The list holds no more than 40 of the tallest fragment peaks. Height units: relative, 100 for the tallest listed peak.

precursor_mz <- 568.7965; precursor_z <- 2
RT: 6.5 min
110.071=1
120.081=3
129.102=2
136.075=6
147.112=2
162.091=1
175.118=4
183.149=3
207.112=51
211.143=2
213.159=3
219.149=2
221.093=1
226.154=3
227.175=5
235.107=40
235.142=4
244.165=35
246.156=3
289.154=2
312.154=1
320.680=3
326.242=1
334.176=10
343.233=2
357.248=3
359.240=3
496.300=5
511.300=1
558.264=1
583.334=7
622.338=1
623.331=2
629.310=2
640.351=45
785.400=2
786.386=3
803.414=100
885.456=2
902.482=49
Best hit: SFVYGSHLAR [very strong, 99%]
Mods: none
Precursor error: +0.9 ppm
Matched intensity: 82%
Backbone bonds with an ion: 8 of 9
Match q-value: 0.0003
Stretches of unproven order: S1-F2
Labelled peaks:
| m/z | ion |
|---|---|
| 803.41 | y7 |
| 207.11 | a2 |
| 902.48 | y8 |
| 640.35 | y6 |
| 235.11 | b2 |
| 334.18 | b3 |
| 583.33 | y5 |
| 136.08 | Y immonium |
| 496.30 | y4 |
| 175.12 | y1 |
| 320.68 | y6^2 |
| 120.08 | F immonium |
| 246.16 | y2 |
| 786.39 | y7-17 |
| 359.24 | y3 |
| 623.33 | y6-17 |
| 785.40 | y7-18 |
| 885.46 | y8-17 |
| 110.07 | H immonium |
| 221.09 | int. YG |
| 622.34 | y6-18 |

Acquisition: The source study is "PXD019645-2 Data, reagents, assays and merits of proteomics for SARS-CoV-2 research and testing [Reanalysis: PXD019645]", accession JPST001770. Proteins were proteolysed with trypsin. Run on Orbitrap Fusion Lumos.